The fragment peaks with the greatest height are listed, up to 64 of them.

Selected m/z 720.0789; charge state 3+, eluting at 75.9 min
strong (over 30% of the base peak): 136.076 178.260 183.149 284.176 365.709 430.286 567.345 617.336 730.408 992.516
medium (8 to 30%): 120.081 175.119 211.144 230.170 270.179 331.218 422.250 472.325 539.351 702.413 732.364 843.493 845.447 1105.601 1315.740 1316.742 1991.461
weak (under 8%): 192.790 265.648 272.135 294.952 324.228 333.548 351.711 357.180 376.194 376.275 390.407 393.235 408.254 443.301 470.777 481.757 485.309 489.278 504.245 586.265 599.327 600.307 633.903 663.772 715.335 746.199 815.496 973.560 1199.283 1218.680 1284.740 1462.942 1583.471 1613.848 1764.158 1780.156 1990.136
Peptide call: (tmt)-TVHYLPILFIDQLSNR, secure
Elemental formula: C98[13C]4H161N24[15N]O26
Order taken from the database: S14-N15
Explained peaks: 120.081 is imm. F, 136.076 is imm. Y, 175.119 is y1, 183.149 is int(LP-CO), 211.144 is int(LP), 230.170 is tag ion, 272.135 is y2-NH3, 284.176 is b3(2+), 324.228 is int(LPI), 331.218 is b1, 357.180 is int(IDQ), 365.709 is b4(2+), 376.194 is y3, 422.250 is b5(2+), 430.286 is b2, 470.777 is b6(2+), 489.278 is y4, 504.245 is int(FIDQ), 539.351 is a3, 567.345 is b3, 599.327 is y5-H2O, 600.307 is y5-NH3, 617.336 is y5, 702.413 is a4, 715.335 is y6-NH3, 730.408 is b4, 732.364 is y6, 815.496 is a5, 843.493 is b5, 845.447 is y7, 992.516 is y8, 1105.601 is y9, 1218.680 is y10, 1315.740 is y11, 1316.742 is y11 13C

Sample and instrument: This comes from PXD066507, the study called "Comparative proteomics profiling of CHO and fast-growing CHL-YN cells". Sample origin: Cricetulus griseus. Experimental condition: tmt channels: CHO-K1-IgG cells, CHL-YN-IgG cells, lung tissue (triplicates); fraction: 23. The proteins underwent trypsin digestion. The instrument was Orbitrap Fusion Lumos, and the fragmentation method was HCD.